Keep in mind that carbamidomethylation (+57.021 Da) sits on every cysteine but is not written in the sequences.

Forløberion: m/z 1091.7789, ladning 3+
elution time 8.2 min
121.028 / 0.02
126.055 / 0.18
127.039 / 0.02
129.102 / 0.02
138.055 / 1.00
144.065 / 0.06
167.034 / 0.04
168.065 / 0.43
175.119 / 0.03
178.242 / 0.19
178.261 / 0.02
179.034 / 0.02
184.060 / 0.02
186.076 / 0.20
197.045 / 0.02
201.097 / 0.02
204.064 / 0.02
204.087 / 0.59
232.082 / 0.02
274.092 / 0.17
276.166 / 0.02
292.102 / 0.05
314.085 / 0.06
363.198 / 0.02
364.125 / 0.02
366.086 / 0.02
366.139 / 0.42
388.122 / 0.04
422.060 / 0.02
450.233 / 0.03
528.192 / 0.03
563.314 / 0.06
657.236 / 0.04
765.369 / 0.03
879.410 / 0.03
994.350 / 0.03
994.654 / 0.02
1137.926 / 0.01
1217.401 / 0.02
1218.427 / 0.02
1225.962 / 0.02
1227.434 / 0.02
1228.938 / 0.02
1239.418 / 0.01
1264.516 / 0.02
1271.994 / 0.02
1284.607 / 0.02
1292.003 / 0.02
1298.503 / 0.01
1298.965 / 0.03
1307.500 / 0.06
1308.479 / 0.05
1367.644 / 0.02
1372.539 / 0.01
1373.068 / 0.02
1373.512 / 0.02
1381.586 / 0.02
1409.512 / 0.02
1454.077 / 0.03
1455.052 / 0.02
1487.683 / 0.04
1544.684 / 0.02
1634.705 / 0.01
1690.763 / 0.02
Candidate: YKNNSDISSTR with an N-glycan of about 1988 Da, composition not settled, taking the precursor as the M+1 isotope peak
Confidence: 90%
Annotated peaks: 138.055 is oxonium HexNAc fragment; 144.065 is oxonium HexNAc fragment; 168.065 is oxonium HexNAc-2H2O; 175.119 is y1+; 186.076 is oxonium HexNAc-H2O; 204.087 is oxonium HexNAc; 276.166 is y2+; 363.198 is y3+; 366.139 is oxonium HexHexNAc; 450.233 is y4+; 528.192 is oxonium Hex2HexNAc; 563.314 is y5+; 765.369 is y7+; 879.410 is y8+; 1284.607 is Y0+; 1487.683 is Y1+; 1690.763 is Y2+

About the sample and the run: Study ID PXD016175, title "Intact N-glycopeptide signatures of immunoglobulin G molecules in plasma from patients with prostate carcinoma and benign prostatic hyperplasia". The sample under study is from Homo sapiens. Sample details: material: blood plasma, purified IgG; clinical group: prostate carcinoma; extract: HILIC N-glycopeptide enrichment. The enzyme used for digestion was trypsin. Mass spectrometer: Orbitrap Fusion Lumos. Fragmentation method: HCD.